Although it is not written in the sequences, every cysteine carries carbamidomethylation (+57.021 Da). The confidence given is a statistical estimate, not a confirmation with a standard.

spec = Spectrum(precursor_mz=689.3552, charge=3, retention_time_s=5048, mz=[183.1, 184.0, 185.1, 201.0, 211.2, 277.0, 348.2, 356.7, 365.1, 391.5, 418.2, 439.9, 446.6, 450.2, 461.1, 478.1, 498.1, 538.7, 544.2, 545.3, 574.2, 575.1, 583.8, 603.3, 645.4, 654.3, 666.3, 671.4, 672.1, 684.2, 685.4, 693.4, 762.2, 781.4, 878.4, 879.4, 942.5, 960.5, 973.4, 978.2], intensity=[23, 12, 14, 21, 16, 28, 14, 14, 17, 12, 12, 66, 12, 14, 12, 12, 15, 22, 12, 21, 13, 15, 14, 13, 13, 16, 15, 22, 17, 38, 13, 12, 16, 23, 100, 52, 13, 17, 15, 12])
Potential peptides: {"AEFESFPGLPLPPPPVDEK": "probable, 90%"}
Modified residues: none
Formula: C98H144N20O29
Calculated monoisotopic mass: 2065.0408 Da
Share of listed intensity explained: 53%
Cleavages seen: 7 of 18
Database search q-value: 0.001
Protein's organism: Homo sapiens
Residues whose order the peaks leave open: A1-E2, E4-L9, P14-K19
Annotated peaks: 684.2 y6, 781.4 y7, 878.4 y8, 439.9 y8++, 545.3 y10++, 201.0 b2, 348.2 b3, 978.2 b9, 538.7 b10++, 666.3 y6-H2O, 183.1 b2-H2O, 960.5 b18++ or b9-H2O, 685.4 y6 isotope, 879.4 y8 isotope

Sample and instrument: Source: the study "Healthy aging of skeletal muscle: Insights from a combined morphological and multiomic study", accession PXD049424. Source species: Homo sapiens. Recorded for this sample: material: skeletal muscle biopsy; clinical group: healthy (no neuromuscular disorder); extract: whole tissue protein lysate, tryptic digest. enzyme=trypsin. Mass spectrometer: Orbitrap Fusion Lumos. Fragmentation method: HCD. Fragment m/z values are accurate only to about 0.5.